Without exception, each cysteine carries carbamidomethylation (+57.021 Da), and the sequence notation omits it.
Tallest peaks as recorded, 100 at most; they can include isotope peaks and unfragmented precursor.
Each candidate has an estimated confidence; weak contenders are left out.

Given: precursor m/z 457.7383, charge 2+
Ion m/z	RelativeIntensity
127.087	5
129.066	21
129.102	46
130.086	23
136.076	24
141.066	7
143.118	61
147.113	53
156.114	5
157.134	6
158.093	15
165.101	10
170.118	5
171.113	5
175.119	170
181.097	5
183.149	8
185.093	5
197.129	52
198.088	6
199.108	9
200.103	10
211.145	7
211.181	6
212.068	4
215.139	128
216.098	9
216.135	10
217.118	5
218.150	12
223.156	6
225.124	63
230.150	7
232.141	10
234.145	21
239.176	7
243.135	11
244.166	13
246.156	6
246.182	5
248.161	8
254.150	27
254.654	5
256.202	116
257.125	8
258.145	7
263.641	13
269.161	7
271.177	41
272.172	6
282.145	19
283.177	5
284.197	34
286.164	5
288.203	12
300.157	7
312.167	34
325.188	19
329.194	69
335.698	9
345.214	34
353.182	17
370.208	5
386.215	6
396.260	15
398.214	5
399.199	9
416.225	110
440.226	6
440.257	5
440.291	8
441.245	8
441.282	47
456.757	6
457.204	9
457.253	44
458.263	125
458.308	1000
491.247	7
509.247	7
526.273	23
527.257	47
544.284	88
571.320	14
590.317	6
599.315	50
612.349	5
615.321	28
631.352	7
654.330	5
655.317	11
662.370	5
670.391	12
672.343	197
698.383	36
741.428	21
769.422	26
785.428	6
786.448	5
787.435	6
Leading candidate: Q(+0.98)LGAQSPGR
Match confidence: confident
Explained intensity: 36% | Backbone bonds with an ion: 8 of 8 | Measured neutral mass: 913.462 Da
Peak identities: int(GA) (129.066), int(LG-28) (143.118), y_1-17 (158.093), int(LG) (171.113), y_1 (175.119), int(SP) (185.093), int(QS-18) (198.088), y_4-17^2+ (200.103), a_2 (215.139), int(QS) (216.098), b_2-18 (225.124), y_2 (232.141), b_2 (243.135), int(GAQ) (257.125), y_5-18^2+ (263.641), b_3-18 (282.145), b_3 (300.157), y_3-17 (312.167), y_3 (329.194), b_4-18 (353.182), int(LGAQ) (370.208), y_4-18 (398.214), y_4-17 (399.199), y_4 (416.225), y_5-18 (526.273), y_5-17 (527.257), y_5 (544.284), y_6 (615.321), y_7-18 (654.330), y_7-17 (655.317), y_7 (672.343), y_8 (785.428)

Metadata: Species of origin: Homo sapiens. Experimental condition: clinical group: histologically normal; time: fetal; material: brain; extract: basic reversed-phase peptide fractionation; method: basic reversed-phase fractionation, LTQ Orbitrap Elite; fraction: 02. Cleavage enzyme: trypsin. Fragmentation technique: HCD.